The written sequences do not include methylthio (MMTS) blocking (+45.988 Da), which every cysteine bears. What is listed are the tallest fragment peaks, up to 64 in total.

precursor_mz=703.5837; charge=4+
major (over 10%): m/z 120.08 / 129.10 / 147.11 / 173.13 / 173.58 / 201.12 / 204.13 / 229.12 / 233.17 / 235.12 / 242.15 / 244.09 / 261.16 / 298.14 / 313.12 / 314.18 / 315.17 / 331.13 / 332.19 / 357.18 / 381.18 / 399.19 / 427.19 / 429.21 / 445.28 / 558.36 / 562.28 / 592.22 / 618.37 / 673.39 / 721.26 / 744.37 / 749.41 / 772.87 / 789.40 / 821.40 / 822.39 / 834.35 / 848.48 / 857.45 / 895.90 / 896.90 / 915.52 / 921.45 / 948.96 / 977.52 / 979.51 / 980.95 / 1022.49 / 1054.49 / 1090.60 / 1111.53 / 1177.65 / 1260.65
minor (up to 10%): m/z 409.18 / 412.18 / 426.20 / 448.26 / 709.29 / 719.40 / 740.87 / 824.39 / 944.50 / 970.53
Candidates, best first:
* FIQDSIFGLCPHM[+15.9949]TEDNKDLIQGK	0.99
Mods: oxidation on M13
Formula: C122H191N31O39S3
Theoretical neutral mass: 2810.3078 Da
Mass error: -0.7 ppm
Explained intensity: 51%
Backbone bonds with an ion: 14 of 23
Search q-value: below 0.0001
Taxon: Mus musculus
Precursor neutral mass: 2810.306 Da
Stretches of unproven order: F1-I2, Q3-I6, G8-L9, H12-M13, T14-D16, N17-K18
Peaks accounted for:
120.08	imm F
129.10	y1-H2O+
147.11	y1+
204.13	y2+
233.17	a2+
261.16	b2+
313.12	QDS-H2O internal
314.18	y3-H2O+
315.17	y3-NH3+
331.13	QDS internal
332.19	y3+
357.18	IQD internal
445.28	y4+
558.36	y5+
673.39	y6+
740.87	y13-CH4SO++
772.87	y13++
789.40	y14-CH4SO++
821.40	y14++
895.90	y15++
915.52	y8+
948.96	y17-CH4SO++
980.95	y17++
1022.49	y18-CH4SO++
1054.49	y18++
1260.65	y11+

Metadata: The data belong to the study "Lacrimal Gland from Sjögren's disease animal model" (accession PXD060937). The origin of the sample is Mus musculus. Sample details: material: lacrimal gland; strain: BALB/c; health: healthy control; time: 38 weeks of age; extract: urea lysate, S-Trap tryptic digest. Enzyme: trypsin. Spectra were acquired by HCD fragmentation; the instrument was Orbitrap Fusion ETD.